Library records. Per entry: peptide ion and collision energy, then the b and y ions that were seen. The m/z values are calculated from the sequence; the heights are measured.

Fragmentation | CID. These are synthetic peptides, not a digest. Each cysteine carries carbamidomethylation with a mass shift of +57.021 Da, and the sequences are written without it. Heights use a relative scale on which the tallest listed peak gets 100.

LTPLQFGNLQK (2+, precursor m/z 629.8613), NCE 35
215.139 [1] <b2>
275.171 [1] <y2>
280.164 [1] <y5 2+>
312.192 [1] <b3>
388.255 [1] <y3>
425.276 [1] <b4>
474.269 [1] <y8 2+>
502.298 [1] <y4>
522.795 [100] <y9 2+>
553.334 [1] <b5>
559.320 [3] <y5>
573.319 [3] <y10 2+>
700.403 [1] <b6>
706.388 [4] <y6>
757.424 [1] <b7>
834.447 [3] <y7>
871.467 [1] <b8>
947.531 [1] <y8>
984.551 [1] <b9>
1044.584 [7] <y9>
1112.610 [2] <b10>
1145.631 [1] <y10>

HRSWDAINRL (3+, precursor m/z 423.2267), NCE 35
132.102 [8] <y1>
147.587 [2] <b2 2+>
191.103 [1] <b3 2+>
258.169 [3] <y4 2+>
284.143 [8] <b4 2+>
288.203 [4] <y2>
293.687 [5] <y5 2+>
294.167 [6] <b2>
341.656 [100] <b5 2+>
351.201 [1] <y6 2+>
377.175 [57] <b6 2+>
381.199 [4] <b3>
402.246 [63] <y3>
433.717 [7] <b7 2+>
444.240 [1] <y7 2+>
490.738 [2] <b8 2+>
515.330 [37] <y4>
565.807 [13] <y9 2+>
567.279 [7] <b4>
568.789 [7] <b9 2+>
586.367 [52] <y5>
682.306 [7] <b5>
701.394 [7] <y6>
753.343 [12] <b6>
866.427 [1] <b7>
887.473 [1] <y7>
974.505 [1] <y8>

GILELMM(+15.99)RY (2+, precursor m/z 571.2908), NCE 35
171.113 [4] <b2>
182.081 [6] <y1>
284.197 [16] <b3>
308.633 [1] <y4 2+>
338.182 [26] <y2>
365.175 [1] <y5 2+>
413.239 [22] <b4>
429.696 [1] <y6 2+>
480.754 [87] <b8 2+>
485.218 [41] <y3>
486.238 [100] <y7 2+>
526.324 [40] <b5>
542.780 [2] <y8 2+>
616.258 [79] <y4>
657.364 [22] <b6>
729.342 [57] <y5>
804.399 [16] <b7>
858.385 [50] <y6>
960.501 [22] <b8>
971.469 [17] <y7>

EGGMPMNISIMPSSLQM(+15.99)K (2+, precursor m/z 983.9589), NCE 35
294.148 [1] <y2>
375.133 [1] <b4>
422.207 [2] <y3>
472.186 [1] <b5>
535.291 [2] <y4>
569.286 [1] <y10 2+>
603.227 [2] <b6>
622.323 [5] <y5>
709.355 [3] <y6>
717.269 [2] <b7>
748.370 [1] <y13 2+>
796.896 [72] <y14 2+>
806.408 [100] <y7>
830.354 [13] <b8>
862.416 [4] <y15 2+>
890.927 [2] <y16 2+>
917.386 [4] <b9>
919.438 [3] <y17 2+>
937.448 [76] <y8>
1030.470 [13] <b10>
1050.532 [12] <y9>
1137.564 [66] <y10>
1161.510 [26] <b11>
1250.648 [11] <y11>
1258.563 [1] <b12>
1345.595 [2] <b13>
1364.691 [9] <y12>
1432.627 [1] <b14>
1495.732 [1] <y13>
1545.711 [1] <b15>
1592.784 [9] <y14>
1673.770 [1] <b16>
1723.825 [1] <y15>
1820.805 [1] <b17>

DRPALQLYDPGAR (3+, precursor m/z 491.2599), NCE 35
175.119 [1] <y1>
185.098 [1] <b3 2+>
200.619 [7] <y4 2+>
220.616 [1] <b4 2+>
246.156 [1] <y2>
258.132 [1] <y5 2+>
272.135 [3] <b2>
277.158 [6] <b5 2+>
303.178 [2] <y3>
339.664 [17] <y6 2+>
341.188 [47] <b6 2+>
369.188 [1] <b3>
396.206 [28] <y7 2+>
397.730 [100] <b7 2+>
400.230 [52] <y4>
440.225 [6] <b4>
460.235 [11] <y8 2+>
479.261 [42] <b8 2+>
515.257 [46] <y5>
536.775 [48] <b9 2+>
552.296 [1] <y10 2+>
553.309 [19] <b5>
585.301 [2] <b10 2+>
600.822 [2] <y11 2+>
613.812 [1] <b11 2+>
649.330 [2] <b12 2+>
678.321 [70] <y6>
681.368 [40] <b6>
791.405 [29] <y7>
794.452 [20] <b7>
919.463 [1] <y8>
957.515 [1] <b8>
1072.542 [2] <b9>

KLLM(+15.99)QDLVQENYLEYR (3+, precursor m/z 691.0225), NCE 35
234.116 [1] <y3 2+>
242.186 [1] <b2>
290.658 [1] <y4 2+>
338.182 [29] <y2>
355.270 [4] <b3>
372.190 [3] <y5 2+>
373.199 [2] <b6 2+>
429.741 [10] <b7 2+>
467.225 [45] <y3>
479.276 [30] <b8 2+>
493.733 [7] <y7 2+>
502.306 [8] <b4>
543.305 [25] <b9 2+>
557.762 [54] <y8 2+>
580.309 [68] <y4>
607.826 [40] <b10 2+>
630.364 [3] <b5>
663.838 [6] <y10 2+>
664.848 [24] <b11 2+>
721.352 [1] <y11 2+>
743.372 [27] <y5>
745.391 [11] <b6>
746.379 [100] <b12 2+>
785.381 [1] <y12 2+>
802.921 [39] <b13 2+>
857.415 [39] <y6>
858.475 [67] <b7>
858.898 [67] <y13 2+>
867.443 [39] <b14 2+>
957.544 [60] <b8>
986.458 [34] <y7>
1085.602 [11] <b9>
1114.516 [26] <y8>
1213.585 [2] <y9>
1214.645 [4] <b10>
1326.669 [1] <y10>
1328.688 [1] <b11>
1441.696 [1] <y11>
1491.751 [1] <b12>
1569.754 [1] <y12>

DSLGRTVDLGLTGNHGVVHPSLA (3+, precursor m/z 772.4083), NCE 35
265.140 [1] <b5 2+>
290.171 [1] <y3>
312.179 [1] <y6 2+>
316.150 [2] <b3>
365.198 [1] <b7 2+>
373.172 [1] <b4>
387.224 [20] <y4>
390.224 [1] <y8 2+>
422.712 [1] <b8 2+>
458.754 [2] <y9 2+>
479.254 [1] <b9 2+>
515.775 [1] <y10 2+>
524.283 [4] <y5>
529.273 [3] <b5>
544.286 [3] <y11 2+>
564.306 [1] <b11 2+>
594.810 [5] <y12 2+>
614.830 [3] <b12 2+>
623.351 [3] <y6>
630.321 [2] <b6>
643.341 [5] <b13 2+>
651.352 [2] <y13 2+>
679.862 [4] <y14 2+>
700.362 [63] <b14 2+>
722.420 [4] <y7>
729.389 [6] <b7>
736.404 [41] <y15 2+>
779.441 [4] <y8>
793.918 [1] <y16 2+>
797.403 [6] <b16 2+>
843.452 [2] <y17 2+>
844.416 [21] <b8>
846.937 [10] <b17 2+>
893.976 [3] <y18 2+>
896.471 [20] <b18 2+>
916.500 [4] <y9>
957.500 [10] <b9>
965.000 [100] <b19 2+>
972.026 [2] <y19 2+>
1000.537 [6] <y20 2+>
1013.527 [2] <b20 2+>
1014.521 [5] <b10>
1030.543 [2] <y10>
1087.564 [3] <y11>
1100.595 [1] <y22 2+>
1113.585 [1] <b22 2+>
1127.605 [5] <b11>
1188.612 [1] <y12>
1228.653 [1] <b12>
1285.675 [1] <b13>
1301.696 [1] <y13>
1358.718 [1] <y14>
1399.718 [3] <b14>
1471.802 [1] <y15>
1536.776 [1] <b15>
1692.866 [1] <b17>
1791.935 [1] <b18>